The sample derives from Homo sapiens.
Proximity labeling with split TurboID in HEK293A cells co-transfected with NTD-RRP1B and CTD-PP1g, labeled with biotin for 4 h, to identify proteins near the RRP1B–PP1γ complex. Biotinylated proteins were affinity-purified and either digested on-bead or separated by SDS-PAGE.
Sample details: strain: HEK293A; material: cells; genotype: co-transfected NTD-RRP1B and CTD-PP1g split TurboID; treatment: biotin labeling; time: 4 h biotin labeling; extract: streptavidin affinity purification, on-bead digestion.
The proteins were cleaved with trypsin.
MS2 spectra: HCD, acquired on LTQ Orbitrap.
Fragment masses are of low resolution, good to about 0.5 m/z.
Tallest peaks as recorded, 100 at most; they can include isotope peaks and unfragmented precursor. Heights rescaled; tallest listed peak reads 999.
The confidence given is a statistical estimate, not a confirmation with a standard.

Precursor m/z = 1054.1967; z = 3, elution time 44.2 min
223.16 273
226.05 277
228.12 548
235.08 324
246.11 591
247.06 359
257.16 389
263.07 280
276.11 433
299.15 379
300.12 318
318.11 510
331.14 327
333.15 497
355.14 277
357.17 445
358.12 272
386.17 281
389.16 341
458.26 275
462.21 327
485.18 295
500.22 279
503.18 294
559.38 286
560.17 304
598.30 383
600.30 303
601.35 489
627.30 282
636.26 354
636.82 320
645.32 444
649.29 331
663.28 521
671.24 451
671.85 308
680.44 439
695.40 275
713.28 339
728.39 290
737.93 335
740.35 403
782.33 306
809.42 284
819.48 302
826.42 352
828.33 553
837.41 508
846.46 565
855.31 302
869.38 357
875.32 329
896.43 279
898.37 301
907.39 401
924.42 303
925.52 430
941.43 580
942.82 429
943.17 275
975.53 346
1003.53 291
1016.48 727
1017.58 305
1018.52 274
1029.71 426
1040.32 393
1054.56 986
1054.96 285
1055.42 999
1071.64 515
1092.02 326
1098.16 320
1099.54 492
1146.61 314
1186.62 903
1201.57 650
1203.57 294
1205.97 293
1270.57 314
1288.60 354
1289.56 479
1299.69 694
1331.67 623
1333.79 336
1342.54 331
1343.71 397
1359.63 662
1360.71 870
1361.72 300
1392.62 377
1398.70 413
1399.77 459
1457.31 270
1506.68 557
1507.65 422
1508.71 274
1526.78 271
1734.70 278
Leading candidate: SGEGMGIRLDNASAFQGAVIS(+27.99)PHYDSLLVK [0.85]; alternatively none of these [0.15]
Formula: C138H218N38O45S
Monoisotopic mass: 3159.5659 Da
Mass error: +0.8 ppm
Intensity explained: 25%
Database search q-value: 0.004
Protein match: Pyruvate carboxylase, mitochondrial (PC, P11498)
Position in protein: 399-428
Taxon: Homo sapiens
Order not shown by the fragments: S1-G4, G6-D10, N11-A12, P22-H23, Y24-D25, S26-K30
Fragment annotation: 1186.62 y10, 1016.48 b10, 1299.69 y11, 1359.63 b14, 1201.57 b12, 246.11 y2 or a3, 846.46 b17²⁺, 1506.68 b15, 1071.64 y9, 837.41 y7, 601.35 b12²⁺ or y16³⁺, 680.44 b14²⁺, 1507.65 b15 13C, 1398.70 y12, 1288.60 b13, 331.14 b4, 462.21 b5, 1017.58 b10 13C, 559.38 y5, 1526.78 y14